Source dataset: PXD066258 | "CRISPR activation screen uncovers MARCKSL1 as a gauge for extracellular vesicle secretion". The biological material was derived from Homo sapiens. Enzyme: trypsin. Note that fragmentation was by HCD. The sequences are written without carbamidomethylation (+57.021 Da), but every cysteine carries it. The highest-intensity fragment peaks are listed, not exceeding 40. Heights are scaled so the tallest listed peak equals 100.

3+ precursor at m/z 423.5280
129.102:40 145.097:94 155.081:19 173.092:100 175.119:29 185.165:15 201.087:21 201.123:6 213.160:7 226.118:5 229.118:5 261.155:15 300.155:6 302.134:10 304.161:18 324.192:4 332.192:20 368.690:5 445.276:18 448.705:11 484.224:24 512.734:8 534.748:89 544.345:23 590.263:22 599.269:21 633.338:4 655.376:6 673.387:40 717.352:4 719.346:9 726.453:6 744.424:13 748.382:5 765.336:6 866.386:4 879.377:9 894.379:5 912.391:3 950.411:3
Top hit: AETACFREER - 99%
PTMs: only the fixed ones
Explained intensity: 49%
Neutral mass: 1267.562 Da
Marked peaks:
mz,ion
173.092,a2
534.748,y8²⁺
175.119,y1
484.224,y7²⁺
590.263,y9-H2O²⁺
599.269,y9²⁺
201.087,b2
304.161,y2
448.705,y6²⁺
302.134,b3
879.377,y6-NH3
719.346,y5-NH3
368.690,y5²⁺
950.411,y7-NH3